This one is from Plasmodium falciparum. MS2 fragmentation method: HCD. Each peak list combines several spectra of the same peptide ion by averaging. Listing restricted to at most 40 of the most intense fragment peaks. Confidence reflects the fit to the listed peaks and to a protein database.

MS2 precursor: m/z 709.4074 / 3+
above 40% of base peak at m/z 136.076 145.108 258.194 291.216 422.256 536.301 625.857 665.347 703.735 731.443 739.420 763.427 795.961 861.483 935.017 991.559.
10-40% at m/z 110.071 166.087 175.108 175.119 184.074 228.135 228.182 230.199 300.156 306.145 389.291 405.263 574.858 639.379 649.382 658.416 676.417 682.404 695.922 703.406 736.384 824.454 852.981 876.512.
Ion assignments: y1+ +K[iTRAQ4plex] (291.216) | y2+ +M (422.256) | y4+ +IN (649.382) | y5+ +N (763.427) | y6+ +L (876.512) | y7++ +K[iTRAQ4plex] (574.858) | y8++ +E (639.379) | y9++ +L (695.922) | y10++ +A (731.443) | y12++ +ME (861.483) | y13++ +F (935.017) | b1+ +[iTRAQ4plex]-L (258.194) | b2+ +F (405.263) | b3+ +M (536.301) | b4+ +E (665.347) | b5+ +A (736.384) | b8++ +LEK[iTRAQ4plex] (625.857) | b9++ +L (682.404) | b10++ +N (739.420) | b11++ +I (795.961) | b12++ +N (852.981) | a1+ (230.199) | prec-H2O+++ (703.406) | prec-NH3+++ (703.735) | int. LN (228.135) | intact tag (145.108)
Proposed peptide: [iTRAQ4plex]-LFMEALEK[iTRAQ4plex]LNINMK[iTRAQ4plex]
Probability correct: 0.99
Not ruled out: -
PTMs: an iTRAQ 4-plex tag on the N-terminus, an iTRAQ 4-plex tag on K8 and an iTRAQ 4-plex tag on K14
Elemental formula: C88[13C]9H164N21[15N]3O24S2
Calculated mass: 2125.2005 Da
Intensity explained: 75%
Order taken from the database: none